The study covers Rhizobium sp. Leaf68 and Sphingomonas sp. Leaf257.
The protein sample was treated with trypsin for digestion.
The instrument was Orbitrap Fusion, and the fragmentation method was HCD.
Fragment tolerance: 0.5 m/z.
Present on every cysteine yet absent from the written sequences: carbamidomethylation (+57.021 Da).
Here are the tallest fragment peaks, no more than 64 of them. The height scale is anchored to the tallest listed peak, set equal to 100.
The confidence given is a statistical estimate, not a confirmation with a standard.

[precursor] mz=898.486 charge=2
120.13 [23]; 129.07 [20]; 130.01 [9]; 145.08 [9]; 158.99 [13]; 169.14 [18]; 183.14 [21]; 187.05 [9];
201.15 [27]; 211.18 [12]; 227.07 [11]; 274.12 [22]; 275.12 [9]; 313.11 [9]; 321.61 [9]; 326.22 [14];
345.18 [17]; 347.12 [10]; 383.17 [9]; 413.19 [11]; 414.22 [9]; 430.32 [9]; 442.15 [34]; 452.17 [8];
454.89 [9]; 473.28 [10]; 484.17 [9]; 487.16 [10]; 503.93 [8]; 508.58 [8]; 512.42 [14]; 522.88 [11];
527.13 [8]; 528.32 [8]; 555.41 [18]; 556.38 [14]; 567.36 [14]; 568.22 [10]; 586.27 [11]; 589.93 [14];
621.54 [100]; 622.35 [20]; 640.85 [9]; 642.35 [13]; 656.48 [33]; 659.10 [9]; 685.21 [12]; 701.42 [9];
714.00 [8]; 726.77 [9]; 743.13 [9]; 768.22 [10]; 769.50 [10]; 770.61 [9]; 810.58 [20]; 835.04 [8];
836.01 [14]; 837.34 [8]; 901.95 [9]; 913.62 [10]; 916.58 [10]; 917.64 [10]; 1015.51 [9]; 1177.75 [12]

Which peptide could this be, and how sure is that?
SGEAPIPEVM(ox)IPLVATR (0.99)

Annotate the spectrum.
m/z 621.54: y11^2
m/z 442.15: b5
m/z 656.48: y6
m/z 274.12: b3
m/z 555.41: b6
m/z 345.18: b4
m/z 916.58: y8
m/z 347.12: y3
m/z 769.50: y7
m/z 145.08: b2
m/z 1015.51: y9
m/z 508.58: y9^2

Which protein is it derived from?
Pyruvate, phosphate dikinase (HKX05_08305, A0A7Y7QSU9, Sphingomonas sanguinis), residues 707 to 723 (other genes whose proteins hold it: 3).